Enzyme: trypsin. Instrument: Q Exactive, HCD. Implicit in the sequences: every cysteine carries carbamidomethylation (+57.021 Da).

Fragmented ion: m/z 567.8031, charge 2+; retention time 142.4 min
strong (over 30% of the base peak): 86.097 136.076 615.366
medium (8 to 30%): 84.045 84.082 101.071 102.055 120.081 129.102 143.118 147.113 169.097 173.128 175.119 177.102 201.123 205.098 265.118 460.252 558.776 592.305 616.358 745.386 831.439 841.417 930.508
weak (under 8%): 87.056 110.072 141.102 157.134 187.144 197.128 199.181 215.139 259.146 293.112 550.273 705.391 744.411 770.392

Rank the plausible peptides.
GFVSEPLMVR, secure, 99%

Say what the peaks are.
84.045 imm. E-H2O, 86.097 imm. L/I, 102.055 imm. E, 120.081 imm. F, 175.119 y1, 177.102 a2, 205.098 b2, 615.366 y5, 744.411 y6, 831.439 y7, 930.508 y8

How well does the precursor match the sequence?
Using the theoretical m/z of 567.8024, one obtains an error of +1.2 ppm.